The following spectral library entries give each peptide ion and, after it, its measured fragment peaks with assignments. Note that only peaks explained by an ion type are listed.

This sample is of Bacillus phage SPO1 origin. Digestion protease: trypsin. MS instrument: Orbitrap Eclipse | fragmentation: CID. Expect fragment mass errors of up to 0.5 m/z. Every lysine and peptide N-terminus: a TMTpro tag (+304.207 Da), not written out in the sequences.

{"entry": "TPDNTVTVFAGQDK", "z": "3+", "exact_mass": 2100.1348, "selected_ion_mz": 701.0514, "x": [406.14,451.15,452.16,557.88,566.34,585.36,640.45,694.10,695.15,734.13,735.12,751.16,752.16,822.14,823.17,825.99,932.18,933.22,969.21,970.30,1132.23], "height": [0.05,0.42,0.12,1.00,0.62,0.06,0.98,0.06,0.03,0.10,0.03,0.52,0.20,0.14,0.06,0.26,0.09,0.05,0.13,0.09,0.14], "ion": ["b1","y1","y1+i","b8-H2O²⁺","b8²⁺ or y2","y8²⁺","b9²⁺","y3","y3+i","y4-NH3","y4-NH3+i","y4","y4+i","y5","y5+i","b13²⁺","b6","b6+i","y6","y6+i","b8"]}
Certainty: 0.99

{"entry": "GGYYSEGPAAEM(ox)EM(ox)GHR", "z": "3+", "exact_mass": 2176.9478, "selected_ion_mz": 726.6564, "x": [496.50,515.89,580.33,609.06,717.47,744.98,832.25,961.22,1002.23,1018.12], "height": [0.17,0.12,1.00,0.35,0.44,0.27,0.14,0.23,0.22,0.20], "ion": ["y8²⁺","y4","y10²⁺","y11²⁺","y13²⁺","b4","b5","b6","b16²⁺","b7"]}
Certainty: 0.95

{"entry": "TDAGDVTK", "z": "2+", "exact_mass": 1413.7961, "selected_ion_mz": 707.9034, "x": [406.21,451.13,521.16,522.14,552.23,553.20,592.02,593.07,649.02,650.00,651.12,652.15,698.77,764.08,765.08,823.23,863.12,864.02,894.19,895.23,964.35,1009.25,1010.09], "height": [0.12,0.31,0.81,0.07,0.38,0.05,0.17,0.07,0.08,0.04,1.00,0.15,0.29,0.98,0.16,0.26,0.25,0.03,0.72,0.22,0.17,0.22,0.07], "ion": ["b1","y1","b2","b2+i","y2","y2+i","b3","b3+i","b4","b4+i","y3","y3+i","precursor-H2O²⁺","b5","b5+i","y5","b6","b6+i","y6","y6+i","b7","y7","y7+i"]}
Certainty: 0.99

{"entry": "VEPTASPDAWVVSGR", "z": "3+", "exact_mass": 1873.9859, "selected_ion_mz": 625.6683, "x": [232.06,418.12,445.23,493.76,516.84,517.89,533.16,537.12,572.72,577.81,586.52,670.59,679.76,720.36,729.18,730.99,778.79,802.14,803.23,822.10,889.17,986.22,1073.12], "height": [0.17,0.27,0.51,1.00,0.35,0.07,0.12,0.26,0.12,0.12,0.15,0.10,0.41,0.10,0.45,0.12,0.42,0.16,0.06,0.25,0.33,0.38,0.06], "ion": ["y2","y4","y8²⁺","b7²⁺ or y9²⁺","y5","y5+i","b2","y10²⁺","y11²⁺","b9-H2O²⁺","b9²⁺","b10-H2O²⁺","b10²⁺","b11-H2O²⁺","b11²⁺","b4","b12²⁺","b5","b5+i","b13²⁺","y8 or b6","y9 or b7","y10"]}
Certainty: 0.99

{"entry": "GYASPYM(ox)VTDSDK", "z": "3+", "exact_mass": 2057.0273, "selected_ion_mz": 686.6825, "x": [451.21,545.53,558.04,566.12,567.21,594.93,596.19,645.66,653.13,694.31,703.27,732.05,746.52,750.24,768.12,851.17,968.31,1090.23], "height": [0.79,0.20,0.18,0.60,0.25,0.35,0.23,0.58,0.48,0.11,0.13,0.16,1.00,0.17,0.25,0.13,0.12,0.14], "ion": ["y1","b7²⁺","y7²⁺","y2","y2+i","b8²⁺","b3","b9²⁺","y3","b10-H2O²⁺","b10²⁺","y10²⁺","b11²⁺","y4-H2O","y4","y5-H2O","y6","b7"]}
Certainty: 0.99

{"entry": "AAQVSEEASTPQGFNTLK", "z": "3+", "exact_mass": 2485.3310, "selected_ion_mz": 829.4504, "x": [451.20,452.21,564.20,589.07,604.88,630.58,639.58,655.08,761.25,771.55,779.06,798.62,961.86,966.32,983.41,1090.43,1208.32,1278.32], "height": [0.56,0.10,0.08,0.14,1.00,0.37,0.13,0.16,0.10,0.49,0.16,0.13,0.10,0.11,0.10,0.09,0.30,0.36], "ion": ["y1","y1+i","y2","b9²⁺","y8²⁺","b10-H2O²⁺","b10²⁺","y9²⁺","b5 or y4-H2O","b13-H2O²⁺","y4","y12²⁺","b16²⁺","y6-NH3","y6","b8","y8","b10"]}
Certainty: 0.99